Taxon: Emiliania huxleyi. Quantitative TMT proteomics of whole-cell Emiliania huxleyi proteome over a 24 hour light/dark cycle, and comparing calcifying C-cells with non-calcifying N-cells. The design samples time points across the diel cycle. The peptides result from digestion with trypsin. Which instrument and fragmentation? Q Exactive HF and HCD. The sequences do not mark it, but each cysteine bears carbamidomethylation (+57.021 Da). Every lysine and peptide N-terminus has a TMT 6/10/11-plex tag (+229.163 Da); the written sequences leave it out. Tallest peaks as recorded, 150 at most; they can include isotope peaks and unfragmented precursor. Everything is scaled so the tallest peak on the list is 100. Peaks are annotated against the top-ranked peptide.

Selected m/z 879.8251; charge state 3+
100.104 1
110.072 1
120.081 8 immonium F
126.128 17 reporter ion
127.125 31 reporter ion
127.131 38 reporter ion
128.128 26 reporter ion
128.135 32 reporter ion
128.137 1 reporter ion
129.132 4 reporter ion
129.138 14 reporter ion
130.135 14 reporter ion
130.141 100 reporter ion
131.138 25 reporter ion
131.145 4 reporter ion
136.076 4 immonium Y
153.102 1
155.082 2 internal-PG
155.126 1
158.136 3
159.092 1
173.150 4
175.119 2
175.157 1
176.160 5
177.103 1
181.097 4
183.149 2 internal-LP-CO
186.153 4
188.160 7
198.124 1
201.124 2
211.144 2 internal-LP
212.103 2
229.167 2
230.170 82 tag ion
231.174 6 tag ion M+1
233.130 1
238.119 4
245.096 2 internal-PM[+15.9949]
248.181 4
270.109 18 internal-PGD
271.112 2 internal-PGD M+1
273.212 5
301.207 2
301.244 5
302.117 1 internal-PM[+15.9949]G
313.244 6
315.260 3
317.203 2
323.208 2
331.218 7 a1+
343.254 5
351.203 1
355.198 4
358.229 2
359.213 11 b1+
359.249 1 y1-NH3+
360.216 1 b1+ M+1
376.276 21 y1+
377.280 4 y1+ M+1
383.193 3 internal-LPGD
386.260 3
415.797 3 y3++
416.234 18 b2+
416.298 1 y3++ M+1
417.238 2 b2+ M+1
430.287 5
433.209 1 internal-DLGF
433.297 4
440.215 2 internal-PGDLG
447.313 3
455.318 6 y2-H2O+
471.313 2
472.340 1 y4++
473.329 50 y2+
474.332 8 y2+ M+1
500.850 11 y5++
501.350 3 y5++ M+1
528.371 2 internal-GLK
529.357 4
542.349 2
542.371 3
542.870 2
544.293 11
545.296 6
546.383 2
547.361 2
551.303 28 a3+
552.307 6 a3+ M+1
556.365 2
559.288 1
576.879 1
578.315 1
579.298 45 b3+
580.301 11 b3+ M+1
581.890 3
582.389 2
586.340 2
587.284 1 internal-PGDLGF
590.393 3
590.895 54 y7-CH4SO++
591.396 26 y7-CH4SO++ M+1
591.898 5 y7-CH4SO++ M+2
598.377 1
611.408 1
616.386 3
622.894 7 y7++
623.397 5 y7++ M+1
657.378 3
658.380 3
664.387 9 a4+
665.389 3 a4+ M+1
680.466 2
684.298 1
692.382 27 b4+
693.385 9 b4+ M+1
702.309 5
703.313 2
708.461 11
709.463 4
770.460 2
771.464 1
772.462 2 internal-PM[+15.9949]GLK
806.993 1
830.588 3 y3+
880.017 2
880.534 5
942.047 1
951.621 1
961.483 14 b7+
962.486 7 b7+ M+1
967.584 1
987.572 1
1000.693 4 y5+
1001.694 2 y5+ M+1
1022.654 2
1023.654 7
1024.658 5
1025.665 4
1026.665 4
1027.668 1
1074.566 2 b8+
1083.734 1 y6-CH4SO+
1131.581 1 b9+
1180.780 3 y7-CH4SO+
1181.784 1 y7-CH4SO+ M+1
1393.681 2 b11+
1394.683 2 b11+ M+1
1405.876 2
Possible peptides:
* EGYLPGDLGFDPM[+15.9949]GLKPK (almost certain)
Modifications: oxidation on M13
Theoretical neutral mass: 2636.4492 Da
Mass error: +1.6 ppm
Intensity explained: 79%